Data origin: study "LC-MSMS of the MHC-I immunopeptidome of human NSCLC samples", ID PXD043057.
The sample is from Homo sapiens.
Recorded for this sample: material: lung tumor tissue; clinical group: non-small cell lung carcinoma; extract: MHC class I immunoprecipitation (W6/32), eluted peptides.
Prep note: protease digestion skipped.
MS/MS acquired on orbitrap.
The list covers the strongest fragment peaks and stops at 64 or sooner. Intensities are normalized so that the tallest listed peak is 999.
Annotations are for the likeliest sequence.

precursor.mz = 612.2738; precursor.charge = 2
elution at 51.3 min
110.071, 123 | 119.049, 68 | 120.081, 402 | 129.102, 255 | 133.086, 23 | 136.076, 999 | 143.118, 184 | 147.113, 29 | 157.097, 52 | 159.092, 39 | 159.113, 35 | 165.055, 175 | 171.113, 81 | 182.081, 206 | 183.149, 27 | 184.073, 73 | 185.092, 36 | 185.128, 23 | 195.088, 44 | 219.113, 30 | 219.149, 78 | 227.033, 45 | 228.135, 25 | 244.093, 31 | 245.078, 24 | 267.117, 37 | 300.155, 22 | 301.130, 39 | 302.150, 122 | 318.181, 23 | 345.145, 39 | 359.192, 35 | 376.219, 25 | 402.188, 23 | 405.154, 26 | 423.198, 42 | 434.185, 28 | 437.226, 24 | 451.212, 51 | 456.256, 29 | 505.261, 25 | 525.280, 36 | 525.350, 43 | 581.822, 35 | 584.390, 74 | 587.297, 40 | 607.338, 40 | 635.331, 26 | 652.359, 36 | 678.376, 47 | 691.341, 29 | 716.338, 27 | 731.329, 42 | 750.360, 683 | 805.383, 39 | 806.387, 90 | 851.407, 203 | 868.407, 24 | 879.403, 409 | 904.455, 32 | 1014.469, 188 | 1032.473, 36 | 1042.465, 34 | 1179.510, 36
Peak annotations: [(182.081, "y1"), (345.145, "y2"), (451.212, "b3"), (635.331, "b5"), (750.360, "b6"), (879.403, "b7"), (1042.465, "b8"), (434.185, "b3-NH3"), (267.117, "a2"), (607.338, "a5"), (851.407, "a7"), (1014.469, "a8"), (185.128, "int AL"), (245.078, "int DE"), (300.155, "int ALD"), (456.256, "int RALD"), (136.076, "Imm-Y")]
Possible identities: {"YMRALDEYY": "confident, 99%"}
Modified residues: none | Calculated mass: 1222.5329 Da | Mass error: +0.2 ppm | Backbone bonds with an ion: 5 of 8